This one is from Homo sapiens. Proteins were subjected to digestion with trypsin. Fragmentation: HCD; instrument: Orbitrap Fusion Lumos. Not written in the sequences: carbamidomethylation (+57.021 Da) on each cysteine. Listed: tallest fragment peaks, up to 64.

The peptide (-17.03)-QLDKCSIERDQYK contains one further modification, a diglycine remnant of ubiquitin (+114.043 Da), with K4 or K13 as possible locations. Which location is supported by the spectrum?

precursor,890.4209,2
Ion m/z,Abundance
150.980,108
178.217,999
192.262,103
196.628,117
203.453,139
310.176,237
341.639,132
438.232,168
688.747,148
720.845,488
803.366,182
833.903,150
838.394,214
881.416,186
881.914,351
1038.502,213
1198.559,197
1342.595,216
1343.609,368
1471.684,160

Localized to K4: (-17.03)-QLDK(+114.04)CSIERDQYK. There is a fit between y2 at 310.176, y6 at 838.394 and b10 at 1342.595 and K4, and none between y2 at 310.176, y6 at 838.394 and b10 at 1342.595 and K13.

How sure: 99%
Marked peaks:
* 310.18 = y2
* 438.23 = y3
* 838.39 = y6
* 1038.50 = y8
* 1198.56 = y9
* 720.85 = y10++
* 1342.60 = b10
* 881.42 = p-H2O++
* 881.91 = p-NH3++